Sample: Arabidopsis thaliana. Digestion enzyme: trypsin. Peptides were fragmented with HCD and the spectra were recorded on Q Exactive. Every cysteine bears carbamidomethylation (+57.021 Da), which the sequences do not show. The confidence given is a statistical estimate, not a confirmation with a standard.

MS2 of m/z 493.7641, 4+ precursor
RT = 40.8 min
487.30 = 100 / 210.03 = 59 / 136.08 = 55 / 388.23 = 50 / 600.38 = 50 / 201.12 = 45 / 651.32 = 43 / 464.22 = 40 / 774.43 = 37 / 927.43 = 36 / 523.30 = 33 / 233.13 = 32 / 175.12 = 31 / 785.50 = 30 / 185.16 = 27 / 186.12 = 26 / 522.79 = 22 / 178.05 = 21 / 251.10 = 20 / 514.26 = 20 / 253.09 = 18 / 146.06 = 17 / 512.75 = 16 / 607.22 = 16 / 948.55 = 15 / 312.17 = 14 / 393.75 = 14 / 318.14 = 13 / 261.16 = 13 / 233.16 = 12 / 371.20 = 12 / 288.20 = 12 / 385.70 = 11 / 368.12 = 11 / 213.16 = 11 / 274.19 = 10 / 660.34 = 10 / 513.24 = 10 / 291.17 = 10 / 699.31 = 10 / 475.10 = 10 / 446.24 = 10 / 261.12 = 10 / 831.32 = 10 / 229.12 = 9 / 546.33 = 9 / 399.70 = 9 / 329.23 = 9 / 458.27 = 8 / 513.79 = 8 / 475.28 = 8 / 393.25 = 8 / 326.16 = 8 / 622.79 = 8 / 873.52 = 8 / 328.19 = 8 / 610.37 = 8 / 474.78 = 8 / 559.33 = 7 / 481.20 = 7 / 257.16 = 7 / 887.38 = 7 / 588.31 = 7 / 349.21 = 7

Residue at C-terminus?
It is arginine (R).

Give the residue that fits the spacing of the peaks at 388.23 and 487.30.
A gap of 99.07 fits valine (V), residue mass 99.07.

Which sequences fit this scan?
DLERHFEPYGKIVNVR (confidence 0.99)

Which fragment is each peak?
imm. Y	136.08
y1	175.12
IV-CO internal	185.16
GK internal	186.12
a2	201.12
IV internal	213.16
b2	229.12
PY-CO internal	233.13
y2-NH3	257.16
PY internal	261.12
y2	274.19
PYG internal	318.14
b5++	326.16
y9+++	349.21
y3-NH3	371.20
y3	388.23
y7++	393.25
b6++	399.70
PYGK internal	446.24
b7++	464.22
y8++	474.78
y8++ isotope	475.28
y4	487.30
b8++	512.75
b4	514.26
y9++	523.30
y5	600.38
b10++	622.79
b5	651.32
y7	785.50
b7	927.43
y8	948.55